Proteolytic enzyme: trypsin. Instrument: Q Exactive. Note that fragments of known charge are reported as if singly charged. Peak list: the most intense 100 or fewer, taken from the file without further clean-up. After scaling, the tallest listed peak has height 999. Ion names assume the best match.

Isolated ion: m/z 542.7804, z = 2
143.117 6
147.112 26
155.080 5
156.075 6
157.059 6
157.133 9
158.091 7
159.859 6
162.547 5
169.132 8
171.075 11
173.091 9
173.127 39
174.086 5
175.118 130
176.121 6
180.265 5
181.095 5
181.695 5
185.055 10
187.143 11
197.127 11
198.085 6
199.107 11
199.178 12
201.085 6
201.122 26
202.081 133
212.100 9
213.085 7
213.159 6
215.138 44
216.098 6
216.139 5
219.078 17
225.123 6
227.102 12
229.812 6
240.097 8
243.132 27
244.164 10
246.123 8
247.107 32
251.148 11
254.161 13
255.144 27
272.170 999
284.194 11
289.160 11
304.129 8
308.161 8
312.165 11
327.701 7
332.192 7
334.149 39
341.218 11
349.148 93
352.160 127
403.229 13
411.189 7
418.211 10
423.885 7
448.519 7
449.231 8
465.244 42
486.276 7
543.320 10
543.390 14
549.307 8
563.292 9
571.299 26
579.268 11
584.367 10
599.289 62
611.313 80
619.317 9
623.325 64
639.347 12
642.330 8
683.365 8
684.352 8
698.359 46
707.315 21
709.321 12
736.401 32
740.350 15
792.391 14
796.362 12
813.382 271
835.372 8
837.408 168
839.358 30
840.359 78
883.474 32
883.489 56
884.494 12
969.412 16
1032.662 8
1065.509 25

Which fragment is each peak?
[(175.118, "y1"), (272.170, "y2"), (623.325, "y5"), (312.165, "y5++"), (736.401, "y6"), (883.474, "y7"), (202.081, "b2"), (349.148, "b3"), (599.289, "b5"), (698.359, "b6"), (813.382, "b7"), (158.091, "y1-NH3"), (254.161, "y2-H2O"), (255.144, "y2-NH3"), (185.055, "b2-NH3"), (796.362, "b7-NH3"), (174.086, "a2"), (571.299, "a5"), (213.085, "int(DP)"), (251.148, "int(LH)"), (352.160, "int(HVD)"), (465.244, "int(LHVD)"), (176.121, "y1 iso1")]

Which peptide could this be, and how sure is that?
  SNFLHVDPR | 99%

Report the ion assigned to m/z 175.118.
At m/z 175.118: y1, corresponding to the last residue (R), charge 1+.

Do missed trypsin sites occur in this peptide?
Zero missed sites.

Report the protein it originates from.
Lamina-associated polypeptide 2, isoforms beta/gamma (TMPO, P42167), residues 443 to 451.

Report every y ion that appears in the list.
y1, y2, y5, y6 and y7.